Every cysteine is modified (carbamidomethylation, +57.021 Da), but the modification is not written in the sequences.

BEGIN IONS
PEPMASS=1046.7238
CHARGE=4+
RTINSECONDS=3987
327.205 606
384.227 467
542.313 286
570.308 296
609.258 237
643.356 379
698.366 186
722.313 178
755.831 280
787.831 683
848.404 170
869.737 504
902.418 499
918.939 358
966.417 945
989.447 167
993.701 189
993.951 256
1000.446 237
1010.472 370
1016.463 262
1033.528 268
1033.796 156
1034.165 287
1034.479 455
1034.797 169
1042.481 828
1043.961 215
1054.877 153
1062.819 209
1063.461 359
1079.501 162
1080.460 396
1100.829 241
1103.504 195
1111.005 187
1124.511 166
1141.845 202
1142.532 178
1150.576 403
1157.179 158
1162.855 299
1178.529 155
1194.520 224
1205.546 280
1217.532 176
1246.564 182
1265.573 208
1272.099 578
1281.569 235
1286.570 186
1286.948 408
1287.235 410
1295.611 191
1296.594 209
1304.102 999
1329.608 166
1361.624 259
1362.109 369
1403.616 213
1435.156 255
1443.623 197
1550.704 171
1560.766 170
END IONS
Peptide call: NVLGWQDANSTEFDPTTSHPVVVDMPEHNPGQM[+15.9949]GGTM[+15.9949]R
Confidence: high, 98%
PTMs: oxidation on M33 and oxidation on M37
Formula: C176H267N51O62S3
Theoretical neutral mass: 4182.8470 Da
Share of listed intensity explained: 63%
Bonds covered: 19 of 37
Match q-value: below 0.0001
Protein: CTP synthase 1 (CTPS1, P17812)
Measured neutral mass: 4182.866 Da
Order not fixed by the main ion series: N1-L3, T11-E12, P15-S18, V21-D24, P26-E27, P30-R38
Interpreted peaks: b3 = 327.205 | b4 = 384.227 | a5 = 542.313 | b5 = 570.308 | y11^2+ = 609.258 | b6 = 698.366 | y13^2+ = 722.313 | y14-CH4SO^2+ = 755.831 | y14^2+ = 787.831 | y24^3+ = 869.737 | y9-CH4SO = 902.418 | y9 = 966.417 | y18^2+ = 993.951 | y10-CH4SO = 1016.463 | y28^3+ = 1033.796 | y19^2+ = 1042.481 | y29^3+ = 1062.819 | y10 = 1080.460 | y30^3+ = 1100.829 | y20^2+ = 1111.005 | y31^3+ = 1124.511 | y32^3+ = 1162.855 | y33^3+ = 1205.546 | y11 = 1217.532 | y23-H2O^2+ = 1246.564 | y24-CH4SO^2+ = 1272.099 | y35^3+ = 1286.570 | y24-NH3^2+ = 1295.611 | b24-H2O^2+ = 1296.594 | y24^2+ = 1304.102 | y25-CH4SO^2+ = 1329.608 | y25^2+ = 1361.624 | b25-H2O^2+ = 1362.109 | y26^2+ = 1435.156 | y13 = 1443.623

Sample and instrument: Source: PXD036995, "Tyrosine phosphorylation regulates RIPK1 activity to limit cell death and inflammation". Sample organism: Homo sapiens. Conditions of this sample: strain: HEK293T; material: cells; genotype: overexpression of Flag-tagged human RIPK1; treatment: anti-Flag pull-down of Flag-RIPK1; extract: anti-Flag immunoprecipitate, in-gel tryptic digest. Protein digestion was performed with trypsin. MS instrument: Orbitrap Fusion | fragmentation: HCD.